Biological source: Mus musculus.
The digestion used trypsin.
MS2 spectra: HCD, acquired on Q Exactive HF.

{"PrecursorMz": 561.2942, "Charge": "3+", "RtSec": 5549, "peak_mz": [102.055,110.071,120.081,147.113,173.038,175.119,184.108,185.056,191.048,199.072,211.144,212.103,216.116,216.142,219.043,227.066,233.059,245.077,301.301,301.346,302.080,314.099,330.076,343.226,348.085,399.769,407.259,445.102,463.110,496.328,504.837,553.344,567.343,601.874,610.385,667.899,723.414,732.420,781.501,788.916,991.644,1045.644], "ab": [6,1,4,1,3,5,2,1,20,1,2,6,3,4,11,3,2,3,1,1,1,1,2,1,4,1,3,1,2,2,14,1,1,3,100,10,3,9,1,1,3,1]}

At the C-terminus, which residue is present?
The residue is arginine (R).

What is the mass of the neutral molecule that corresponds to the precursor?
1680.861 Da, calculated as (m/z − 1.00728) × 3.

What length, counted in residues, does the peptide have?
15 amino acid residues.

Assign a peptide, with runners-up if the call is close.
DCEDPNPLIRALAVR
Confidence in the match: 99%

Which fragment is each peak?
102.055 is imm(E); 175.119 is y1+; 184.108 is int PN-CO; 191.048 is a2+; 211.144 is int PL; 212.103 is int PN; 219.043 is b2+; 227.066 is int ED-H2O; 233.059 is int CE; 245.077 is int ED; 330.076 is b3-H2O+; 343.226 is y6++; 348.085 is b3+; 399.769 is y7++; 445.102 is b4-H2O+; 463.110 is b4+; 496.328 is y9-NH3++; 504.837 is y9++; 553.344 is y10-NH3++; 601.874 is y11-NH3++; 610.385 is y11++; 667.899 is y12++; 723.414 is y13-H2O++; 732.420 is y13++; 781.501 is y7-NH3+; 991.644 is y9-NH3+

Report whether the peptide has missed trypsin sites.
missed=1; after R10.